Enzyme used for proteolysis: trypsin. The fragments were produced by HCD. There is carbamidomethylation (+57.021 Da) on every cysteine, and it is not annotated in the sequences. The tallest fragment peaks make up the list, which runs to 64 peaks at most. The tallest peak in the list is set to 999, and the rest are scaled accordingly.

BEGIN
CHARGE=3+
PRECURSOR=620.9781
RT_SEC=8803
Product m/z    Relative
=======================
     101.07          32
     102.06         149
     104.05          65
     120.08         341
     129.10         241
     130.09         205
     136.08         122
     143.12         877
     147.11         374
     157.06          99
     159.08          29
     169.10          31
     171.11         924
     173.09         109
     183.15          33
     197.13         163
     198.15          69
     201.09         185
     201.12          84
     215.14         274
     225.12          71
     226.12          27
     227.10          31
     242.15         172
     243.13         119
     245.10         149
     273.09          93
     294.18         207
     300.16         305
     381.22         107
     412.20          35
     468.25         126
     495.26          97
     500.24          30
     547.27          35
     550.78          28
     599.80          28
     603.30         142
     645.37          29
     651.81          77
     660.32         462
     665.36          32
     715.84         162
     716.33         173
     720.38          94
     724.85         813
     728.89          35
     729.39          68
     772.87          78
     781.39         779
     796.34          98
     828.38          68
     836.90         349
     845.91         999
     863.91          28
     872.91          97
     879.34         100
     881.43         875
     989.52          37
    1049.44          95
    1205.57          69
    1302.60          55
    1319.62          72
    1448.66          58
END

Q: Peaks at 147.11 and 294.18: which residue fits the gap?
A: Spacing 147.07 -> phenylalanine (F), residue mass 147.07.

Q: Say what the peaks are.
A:
147.11,y1 +K
294.18,y2 +F
381.22,y3 +S
468.25,y4 +S
989.52,y8
495.26,y8(2+)
603.30,y10(2+) +SE
660.32,y11(2+) +N
724.85,y12(2+) +E
781.39,y13(2+) +L
845.91,y14(2+) +E
881.43,y15(2+) +A
171.11,b2 +VA
300.16,b3 +E
129.10,y1-H2O
130.09,y1-NH3
550.78,y9-H2O(2+)
651.81,y11-NH3(2+)
715.84,y12-H2O(2+)
716.33,y12-NH3(2+)
772.87,y13-NH3(2+)
836.90,y14-H2O(2+)
872.91,y15-NH3(2+)
143.12,a2
173.09,int(AE-CO)
201.09,int(AE)
215.14,int(EL-CO)
225.12,int(EL-H2O)
243.13,int(EL)
102.06,immonium E
120.08,immonium F

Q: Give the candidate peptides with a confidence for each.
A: VAELENSEFRAFSSFK
Reliability: 99%

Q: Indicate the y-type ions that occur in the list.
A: y1, y2, y3, y4, y8, y10, y11, y12, y13, y14 and y15.

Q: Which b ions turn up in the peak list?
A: b2 and b3.